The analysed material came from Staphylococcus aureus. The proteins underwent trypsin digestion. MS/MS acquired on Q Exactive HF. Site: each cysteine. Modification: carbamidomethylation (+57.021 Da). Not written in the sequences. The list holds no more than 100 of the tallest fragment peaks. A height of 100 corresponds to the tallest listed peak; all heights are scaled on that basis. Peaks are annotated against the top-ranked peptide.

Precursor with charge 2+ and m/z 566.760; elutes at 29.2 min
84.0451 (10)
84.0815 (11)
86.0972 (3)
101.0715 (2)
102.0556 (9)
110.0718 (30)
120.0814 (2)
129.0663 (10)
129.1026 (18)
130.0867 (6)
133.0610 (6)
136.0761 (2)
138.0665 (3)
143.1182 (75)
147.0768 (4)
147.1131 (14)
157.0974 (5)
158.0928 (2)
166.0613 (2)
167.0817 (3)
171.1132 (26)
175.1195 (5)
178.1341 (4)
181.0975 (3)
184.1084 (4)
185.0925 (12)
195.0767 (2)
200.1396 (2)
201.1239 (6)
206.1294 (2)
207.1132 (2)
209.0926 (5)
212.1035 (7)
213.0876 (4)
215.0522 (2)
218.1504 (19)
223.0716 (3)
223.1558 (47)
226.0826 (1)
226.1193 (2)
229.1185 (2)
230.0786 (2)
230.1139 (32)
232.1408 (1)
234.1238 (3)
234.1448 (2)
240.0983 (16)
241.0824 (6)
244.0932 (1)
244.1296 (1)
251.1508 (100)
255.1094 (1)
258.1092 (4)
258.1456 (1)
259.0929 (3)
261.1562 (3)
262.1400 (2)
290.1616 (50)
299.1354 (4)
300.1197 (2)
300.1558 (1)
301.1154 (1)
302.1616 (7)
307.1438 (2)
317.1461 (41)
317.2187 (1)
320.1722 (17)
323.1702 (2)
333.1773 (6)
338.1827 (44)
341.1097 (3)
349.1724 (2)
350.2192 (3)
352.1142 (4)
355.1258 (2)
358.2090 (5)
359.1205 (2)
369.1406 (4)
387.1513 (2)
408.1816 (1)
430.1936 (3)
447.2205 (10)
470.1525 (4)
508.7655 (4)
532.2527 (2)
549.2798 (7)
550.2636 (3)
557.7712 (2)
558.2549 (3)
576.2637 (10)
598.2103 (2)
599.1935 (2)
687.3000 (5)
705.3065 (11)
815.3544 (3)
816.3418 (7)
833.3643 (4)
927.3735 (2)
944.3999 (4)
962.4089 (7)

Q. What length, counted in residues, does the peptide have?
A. 10 residues long.

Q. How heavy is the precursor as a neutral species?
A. The value is 1131.505 Da, the product of (m/z − 1.00728) and 2.

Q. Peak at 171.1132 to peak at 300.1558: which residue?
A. Observed difference: 129.0426. Matching residue: glutamate (E). Residue mass: 129.0426.

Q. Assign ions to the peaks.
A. 84.0451 [immonium E-H2O]; 84.0815 [immonium K-NH3]; 101.0715 [immonium Q]; 102.0556 [immonium E]; 129.1026 [y1-H2O]; 130.0867 [y1-NH3]; 143.1182 [a2]; 147.1131 [y1]; 171.1132 [b2]; 200.1396 [y2-H2O]; 201.1239 [y2-NH3]; 218.1504 [y2]; 300.1558 [b3]; 301.1154 [internal NDA]; 333.1773 [y3]; 341.1097 [internal END-H2O]; 359.1205 [internal END]; 369.1406 [internal EQE-H2O]; 387.1513 [internal EQE]; 408.1816 [y7-H2O^2]; 430.1936 [y4-NH3]; 447.2205 [y4]; 576.2637 [y5]; 687.3000 [y6-H2O]; 705.3065 [y6]; 815.3544 [y7-H2O]; 816.3418 [y7-NH3]; 833.3643 [y7]; 944.3999 [y8-H2O]; 962.4089 [y8]

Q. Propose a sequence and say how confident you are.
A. AVEQEENDAK
Confidence: very strong
Not ruled out: n/a

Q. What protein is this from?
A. Small ribosomal subunit protein bS1 (rpsA, Q99U14), residues 174 to 183.

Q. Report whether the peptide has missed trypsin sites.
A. It has none.

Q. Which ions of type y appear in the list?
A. y1, y2, y3, y4, y5, y6, y7 and y8.